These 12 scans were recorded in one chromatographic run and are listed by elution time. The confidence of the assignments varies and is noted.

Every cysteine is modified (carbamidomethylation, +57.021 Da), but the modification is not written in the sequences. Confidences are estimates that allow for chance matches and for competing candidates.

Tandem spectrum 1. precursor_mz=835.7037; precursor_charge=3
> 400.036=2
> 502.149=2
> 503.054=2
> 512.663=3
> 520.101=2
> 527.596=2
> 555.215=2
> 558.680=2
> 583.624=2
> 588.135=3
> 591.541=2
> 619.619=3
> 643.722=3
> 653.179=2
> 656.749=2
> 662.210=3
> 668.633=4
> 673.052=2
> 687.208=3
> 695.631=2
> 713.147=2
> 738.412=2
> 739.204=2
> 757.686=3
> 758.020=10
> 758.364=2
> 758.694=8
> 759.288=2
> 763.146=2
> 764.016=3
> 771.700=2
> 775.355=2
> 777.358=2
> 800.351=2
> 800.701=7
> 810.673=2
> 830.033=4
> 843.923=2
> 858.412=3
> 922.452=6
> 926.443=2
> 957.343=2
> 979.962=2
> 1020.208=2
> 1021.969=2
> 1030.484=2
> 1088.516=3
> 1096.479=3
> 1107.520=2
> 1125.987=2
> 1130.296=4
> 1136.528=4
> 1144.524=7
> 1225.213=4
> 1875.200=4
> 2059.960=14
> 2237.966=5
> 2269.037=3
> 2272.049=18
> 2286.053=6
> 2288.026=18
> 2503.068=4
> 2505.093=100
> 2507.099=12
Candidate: GCP[Oxidation]DTDGDGIADKDDKCPTVAGPK
Conf.: 0.40
Marked peaks:
m/z 662.210: b(6)
m/z 830.033: p-NH3+++
m/z 922.452: y(18)++
m/z 979.962: y(19)++
m/z 1021.969: y(20)-NH3++
m/z 1030.484: y(20)++
m/z 1144.524: y(22)++
m/z 2059.960: y(20)
m/z 2288.026: y(22)
m/z 2505.093: p

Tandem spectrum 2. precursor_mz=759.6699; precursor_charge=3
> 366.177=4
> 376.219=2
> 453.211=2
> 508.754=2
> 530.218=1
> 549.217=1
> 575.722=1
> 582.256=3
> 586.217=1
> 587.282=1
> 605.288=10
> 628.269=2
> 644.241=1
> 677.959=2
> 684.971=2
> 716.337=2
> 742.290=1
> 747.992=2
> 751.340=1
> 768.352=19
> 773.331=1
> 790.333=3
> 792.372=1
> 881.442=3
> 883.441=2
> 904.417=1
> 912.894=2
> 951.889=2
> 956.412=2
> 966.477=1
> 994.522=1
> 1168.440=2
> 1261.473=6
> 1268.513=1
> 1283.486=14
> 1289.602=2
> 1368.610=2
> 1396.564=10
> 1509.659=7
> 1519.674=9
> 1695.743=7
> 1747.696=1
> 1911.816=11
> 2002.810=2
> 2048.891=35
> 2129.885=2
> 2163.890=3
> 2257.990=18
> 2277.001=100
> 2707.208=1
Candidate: no peptide assigned

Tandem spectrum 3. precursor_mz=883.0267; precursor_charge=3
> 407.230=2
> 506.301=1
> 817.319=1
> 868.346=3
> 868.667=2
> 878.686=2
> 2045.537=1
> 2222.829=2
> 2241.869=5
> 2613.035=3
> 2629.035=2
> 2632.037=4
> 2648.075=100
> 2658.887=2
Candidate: VVNDKPDFECMVEGHTDDVPYK with an iron(III) ion in place of three protons (+52.911 Da) (unlocalised)
Conf.: 0.40
Marked peaks:
m/z 407.230: y(3)
m/z 506.301: y(4)
m/z 2222.829: b(19)-H2O

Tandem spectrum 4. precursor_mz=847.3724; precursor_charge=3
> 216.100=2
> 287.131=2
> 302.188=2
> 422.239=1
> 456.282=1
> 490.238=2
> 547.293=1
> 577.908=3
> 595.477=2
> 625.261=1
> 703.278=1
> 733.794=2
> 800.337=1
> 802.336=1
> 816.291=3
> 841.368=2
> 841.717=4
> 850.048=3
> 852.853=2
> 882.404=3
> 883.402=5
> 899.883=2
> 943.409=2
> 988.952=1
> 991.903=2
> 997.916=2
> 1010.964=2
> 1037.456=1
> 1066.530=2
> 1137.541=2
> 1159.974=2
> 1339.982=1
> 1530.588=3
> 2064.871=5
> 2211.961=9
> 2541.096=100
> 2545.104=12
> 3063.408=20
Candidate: TNIFADDNVSSSNAALGTYASNNR with a calcium ion in place of two protons (+37.947 Da); the site is not settled
Conf.: 0.40
Marked peaks:
m/z 216.100: b(2)
m/z 490.238: y(4)
m/z 547.293: b(5)
m/z 841.368: p-H2O+++
m/z 841.717: p-NH3+++
m/z 882.404: y(8)
m/z 1066.530: y(10)
m/z 2064.871: y(20)
m/z 2211.961: y(21)

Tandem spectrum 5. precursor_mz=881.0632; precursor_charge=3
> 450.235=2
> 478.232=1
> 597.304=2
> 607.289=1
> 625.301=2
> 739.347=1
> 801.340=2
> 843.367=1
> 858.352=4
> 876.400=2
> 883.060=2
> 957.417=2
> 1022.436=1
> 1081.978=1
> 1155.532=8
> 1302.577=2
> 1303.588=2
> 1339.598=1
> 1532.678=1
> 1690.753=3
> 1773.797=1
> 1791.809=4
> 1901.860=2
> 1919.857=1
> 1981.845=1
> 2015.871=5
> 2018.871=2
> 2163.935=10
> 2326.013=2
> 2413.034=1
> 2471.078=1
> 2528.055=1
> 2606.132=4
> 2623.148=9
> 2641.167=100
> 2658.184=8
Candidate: LGGSYFN[Ammonia-loss]QTASTEFPTVGGHDAMDR
Conf.: 0.45
Lower-ranked matches: LGGSYFNQ[Ammonia-loss]TASTEFPTVGGHDAMDR 0.30
Marked peaks (best match):
m/z 450.235: a(5)
m/z 478.232: b(5)
m/z 597.304: a(6)
m/z 607.289: b(6)-H2O
m/z 625.301: b(6)
m/z 801.340: y(7)
m/z 843.367: y(24)+++
m/z 858.352: y(8)
m/z 957.417: y(9)
m/z 1155.532: y(11)
m/z 1302.577: y(12)
m/z 1303.588: y(12) M+1
m/z 1339.598: b(13)
m/z 1532.678: y(14)
m/z 1690.753: y(16)
m/z 1773.797: y(17)-H2O
m/z 1791.809: y(17)
m/z 1901.860: y(18)-H2O
m/z 1919.857: y(18)
m/z 2163.935: y(20)
m/z 2471.078: y(23)
m/z 2528.055: y(24)
m/z 2641.167: p

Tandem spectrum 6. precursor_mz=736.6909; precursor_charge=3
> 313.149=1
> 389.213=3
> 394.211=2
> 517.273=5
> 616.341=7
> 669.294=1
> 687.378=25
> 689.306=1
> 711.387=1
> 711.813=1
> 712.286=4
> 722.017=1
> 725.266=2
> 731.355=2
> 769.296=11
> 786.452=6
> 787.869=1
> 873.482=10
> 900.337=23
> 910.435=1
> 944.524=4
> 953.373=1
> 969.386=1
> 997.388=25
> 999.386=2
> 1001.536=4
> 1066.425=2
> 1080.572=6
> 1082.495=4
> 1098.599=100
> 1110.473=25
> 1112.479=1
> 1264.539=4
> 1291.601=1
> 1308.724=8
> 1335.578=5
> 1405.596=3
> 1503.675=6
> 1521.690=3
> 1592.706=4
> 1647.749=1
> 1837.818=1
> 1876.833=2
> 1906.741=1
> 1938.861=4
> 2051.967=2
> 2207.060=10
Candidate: GVITDSDGMPLPGASVAVQGGQK with an aluminium ion in place of three protons (+23.958 Da); the site is not settled
Conf.: 0.90
Marked peaks:
m/z 313.149: int PGAS
m/z 389.213: y(4)
m/z 517.273: y(5)
m/z 616.341: y(6)
m/z 687.378: y(7)
m/z 711.387: y(15)-H2O++
m/z 712.286: b(7)
m/z 769.296: b(8)
m/z 786.452: y(8)
m/z 873.482: y(9)
m/z 900.337: b(9)
m/z 944.524: y(10)
m/z 997.388: b(10)
m/z 1001.536: y(11)
m/z 1080.572: y(12)-H2O
m/z 1098.599: y(12)
m/z 1110.473: b(11)
m/z 1264.539: b(13)
m/z 1308.724: y(14)
m/z 1335.578: b(14)
m/z 1503.675: b(16)-H2O
m/z 1521.690: b(16)
m/z 1592.706: b(17)
m/z 1837.818: y(19)
m/z 1876.833: b(20)
m/z 1938.861: y(20)
m/z 2051.967: y(21)

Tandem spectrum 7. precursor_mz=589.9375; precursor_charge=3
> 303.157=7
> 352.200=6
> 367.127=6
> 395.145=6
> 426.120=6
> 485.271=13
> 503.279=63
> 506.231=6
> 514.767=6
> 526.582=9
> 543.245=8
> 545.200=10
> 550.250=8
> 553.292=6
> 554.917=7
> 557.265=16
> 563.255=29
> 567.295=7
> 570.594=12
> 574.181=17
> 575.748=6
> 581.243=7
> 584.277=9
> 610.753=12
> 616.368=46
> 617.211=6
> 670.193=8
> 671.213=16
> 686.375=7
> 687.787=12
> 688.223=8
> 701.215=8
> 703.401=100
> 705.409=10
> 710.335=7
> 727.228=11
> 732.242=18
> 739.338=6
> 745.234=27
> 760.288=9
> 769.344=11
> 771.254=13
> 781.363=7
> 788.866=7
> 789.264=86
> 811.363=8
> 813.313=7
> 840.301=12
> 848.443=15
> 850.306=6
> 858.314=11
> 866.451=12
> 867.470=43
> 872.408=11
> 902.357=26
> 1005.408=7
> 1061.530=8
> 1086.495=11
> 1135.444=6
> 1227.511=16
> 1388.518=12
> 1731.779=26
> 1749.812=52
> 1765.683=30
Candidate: GATTDFDGLYSIEVQK with an aluminium ion in place of three protons (+23.958 Da) (unlocalised)
Conf.: 0.40
Marked peaks:
m/z 352.200: y(6)++
m/z 485.271: y(4)-H2O
m/z 503.279: y(4)
m/z 567.295: y(10)-H2O++
m/z 616.368: y(5)
m/z 617.211: b(6)
m/z 686.375: y(6)-NH3
m/z 703.401: y(6)
m/z 710.335: y(12)-H2O++
m/z 732.242: b(7)
m/z 771.254: b(8)-H2O
m/z 789.264: b(8)
m/z 811.363: y(14)-H2O++
m/z 848.443: y(7)-H2O
m/z 866.451: y(7)
m/z 902.357: b(9)

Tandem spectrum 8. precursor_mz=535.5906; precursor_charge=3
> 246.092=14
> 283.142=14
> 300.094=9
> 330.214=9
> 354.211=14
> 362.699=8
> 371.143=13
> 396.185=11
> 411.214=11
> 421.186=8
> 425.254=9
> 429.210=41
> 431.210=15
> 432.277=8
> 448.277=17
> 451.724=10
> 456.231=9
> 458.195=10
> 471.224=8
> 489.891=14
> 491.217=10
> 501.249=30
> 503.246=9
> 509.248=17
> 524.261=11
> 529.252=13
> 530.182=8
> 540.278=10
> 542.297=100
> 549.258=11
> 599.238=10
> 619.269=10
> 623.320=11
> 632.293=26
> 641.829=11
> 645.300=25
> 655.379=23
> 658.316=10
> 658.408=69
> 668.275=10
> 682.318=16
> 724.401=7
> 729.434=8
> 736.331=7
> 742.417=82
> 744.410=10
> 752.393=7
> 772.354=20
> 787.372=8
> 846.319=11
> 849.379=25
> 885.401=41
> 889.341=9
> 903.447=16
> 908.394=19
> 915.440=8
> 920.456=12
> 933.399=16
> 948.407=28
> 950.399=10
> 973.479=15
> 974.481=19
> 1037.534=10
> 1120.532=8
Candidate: AMLANMACSLIEH[Oxidation]K
Conf.: 0.30
Marked peaks:
m/z 246.092: int NM
m/z 283.142: y(2)-NH3
m/z 362.699: y(6)-H2O++
m/z 429.210: y(3)
m/z 451.724: y(7)++
m/z 501.249: b(5)
m/z 542.297: y(4)
m/z 632.293: b(6)
m/z 645.300: y(11)++
m/z 655.379: y(5)
m/z 724.401: y(6)-H2O
m/z 742.417: y(6)
m/z 846.319: b(8)-NH3
m/z 885.401: y(7)-NH3
m/z 950.399: b(9)
m/z 973.479: y(8)

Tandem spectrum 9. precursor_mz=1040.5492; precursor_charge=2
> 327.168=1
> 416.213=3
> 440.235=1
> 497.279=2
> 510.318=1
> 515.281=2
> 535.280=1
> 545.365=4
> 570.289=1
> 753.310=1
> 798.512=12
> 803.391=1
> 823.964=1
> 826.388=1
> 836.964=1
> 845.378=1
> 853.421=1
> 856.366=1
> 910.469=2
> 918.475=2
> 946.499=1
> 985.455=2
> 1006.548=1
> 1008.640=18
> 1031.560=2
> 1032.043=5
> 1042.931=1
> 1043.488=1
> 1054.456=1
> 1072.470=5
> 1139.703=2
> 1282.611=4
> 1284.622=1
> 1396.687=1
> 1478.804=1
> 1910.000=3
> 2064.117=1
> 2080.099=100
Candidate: AVSGTVSD[Dehydrated]NAGMPLPGVSVLVK
Conf.: 0.35
Marked peaks:
m/z 416.213: b(5)
m/z 515.281: b(6)
m/z 545.365: y(5)
m/z 798.512: y(8)
m/z 946.499: y(20)-H2O++
m/z 1008.640: y(10)
m/z 1031.560: p-H2O++
m/z 1032.043: p-NH3++
m/z 1054.456: b(12)-H2O
m/z 1072.470: b(12)
m/z 1282.611: b(14)
m/z 1478.804: y(15)
m/z 1910.000: y(20)
m/z 2080.099: p

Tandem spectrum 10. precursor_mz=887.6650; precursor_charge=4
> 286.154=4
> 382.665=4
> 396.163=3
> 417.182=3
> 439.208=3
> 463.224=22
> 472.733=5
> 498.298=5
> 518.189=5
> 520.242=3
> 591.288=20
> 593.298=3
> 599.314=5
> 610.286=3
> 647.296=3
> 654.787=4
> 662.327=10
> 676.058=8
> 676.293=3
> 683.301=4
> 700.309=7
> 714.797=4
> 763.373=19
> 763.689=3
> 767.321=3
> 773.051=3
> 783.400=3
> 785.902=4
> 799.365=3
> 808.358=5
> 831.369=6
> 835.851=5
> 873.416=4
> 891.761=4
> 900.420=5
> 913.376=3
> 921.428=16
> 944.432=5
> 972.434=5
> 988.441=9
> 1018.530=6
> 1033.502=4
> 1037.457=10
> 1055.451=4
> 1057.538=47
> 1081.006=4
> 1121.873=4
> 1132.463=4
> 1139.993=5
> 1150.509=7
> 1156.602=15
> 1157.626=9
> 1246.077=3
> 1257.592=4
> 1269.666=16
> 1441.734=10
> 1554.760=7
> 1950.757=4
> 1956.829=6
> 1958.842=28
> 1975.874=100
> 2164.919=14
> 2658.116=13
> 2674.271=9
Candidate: AIGQSNEMLIVIDGMPINN[Deamidated]GNNTNDGTTAQSSGGR
Conf.: 0.35
Lower-ranked matches: AIGQSNEMLIVIDGMPINNGNN[Deamidated]TNDGTTAQSSGGR 0.30; AIGQSNEMLIVIDGMPIN[Deamidated]NGNNTNDGTTAQSSGGR 0.05; AIGQSNEMLIVIDGMPINNGN[Deamidated]NTNDGTTAQSSGGR 0.05
Marked peaks (best match):
m/z 417.182: int IDGM
m/z 463.224: y(5)
m/z 591.288: y(6)
m/z 662.327: y(7)
m/z 683.301: y(14)++
m/z 763.373: y(8)
m/z 831.369: b(8)
m/z 921.428: y(10)
m/z 944.432: b(9)
m/z 988.441: y(20)++
m/z 1057.538: b(10)
m/z 1139.993: y(23)++
m/z 1150.509: y(12)
m/z 1156.602: b(11)
m/z 1246.077: y(25)++
m/z 1269.666: b(12)
m/z 1441.734: b(14)
m/z 1554.760: b(15)-H2O
m/z 1958.842: y(20)-NH3
m/z 1975.874: y(20)

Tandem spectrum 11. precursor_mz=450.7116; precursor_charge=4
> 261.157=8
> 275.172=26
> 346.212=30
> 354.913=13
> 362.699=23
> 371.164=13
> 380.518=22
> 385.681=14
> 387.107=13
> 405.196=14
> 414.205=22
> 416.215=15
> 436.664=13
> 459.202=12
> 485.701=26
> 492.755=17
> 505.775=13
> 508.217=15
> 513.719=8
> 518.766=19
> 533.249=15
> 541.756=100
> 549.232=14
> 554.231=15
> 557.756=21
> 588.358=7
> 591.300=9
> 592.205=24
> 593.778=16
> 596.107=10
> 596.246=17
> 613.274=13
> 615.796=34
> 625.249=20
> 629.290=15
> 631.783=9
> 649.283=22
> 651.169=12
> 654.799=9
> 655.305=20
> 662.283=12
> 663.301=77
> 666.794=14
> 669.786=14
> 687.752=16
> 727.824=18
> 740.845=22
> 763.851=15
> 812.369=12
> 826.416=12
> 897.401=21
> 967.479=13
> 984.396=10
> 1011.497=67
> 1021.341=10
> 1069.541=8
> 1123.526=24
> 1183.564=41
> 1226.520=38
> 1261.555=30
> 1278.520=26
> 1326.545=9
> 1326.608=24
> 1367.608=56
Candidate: no reliable match

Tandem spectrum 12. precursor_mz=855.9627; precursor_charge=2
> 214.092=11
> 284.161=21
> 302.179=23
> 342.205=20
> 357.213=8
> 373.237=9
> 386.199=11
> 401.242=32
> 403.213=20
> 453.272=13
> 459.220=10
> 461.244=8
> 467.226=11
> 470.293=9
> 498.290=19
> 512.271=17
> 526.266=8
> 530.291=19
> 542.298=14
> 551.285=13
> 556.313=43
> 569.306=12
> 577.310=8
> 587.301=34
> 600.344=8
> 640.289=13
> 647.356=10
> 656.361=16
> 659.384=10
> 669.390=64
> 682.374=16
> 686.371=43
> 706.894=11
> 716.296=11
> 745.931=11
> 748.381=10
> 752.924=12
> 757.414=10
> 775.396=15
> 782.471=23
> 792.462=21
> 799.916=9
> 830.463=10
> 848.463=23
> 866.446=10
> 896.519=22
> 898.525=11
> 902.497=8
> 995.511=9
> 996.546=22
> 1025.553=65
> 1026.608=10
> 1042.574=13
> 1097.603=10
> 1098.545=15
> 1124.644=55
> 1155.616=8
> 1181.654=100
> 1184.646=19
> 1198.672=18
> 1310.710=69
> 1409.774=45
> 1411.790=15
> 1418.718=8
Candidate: TSLVEGVENILN[Ammonia-loss]LQAK
Conf.: 0.50
Lower-ranked matches: TSLVEGVENILNLQ[Ammonia-loss]AK 0.25
Marked peaks (best match):
m/z 284.161: b(3)-H2O
m/z 342.205: int LVE
m/z 401.242: b(4)
m/z 512.271: b(5)-H2O
m/z 530.291: b(5)
m/z 556.313: y(5)
m/z 587.301: b(6)
m/z 669.390: y(6)
m/z 686.371: b(7)
m/z 752.924: y(14)-H2O++
m/z 782.471: y(7)
m/z 896.519: y(8)
m/z 1025.553: y(9)
m/z 1124.644: y(10)
m/z 1155.616: b(11)
m/z 1181.654: y(11)
m/z 1310.710: y(12)
m/z 1409.774: y(13)

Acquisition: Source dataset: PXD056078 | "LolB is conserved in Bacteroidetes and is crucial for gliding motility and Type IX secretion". organism=Flavobacterium johnsoniae. Digestion of the proteins employed trypsin. The instrument in this experiment was timsTOF Pro.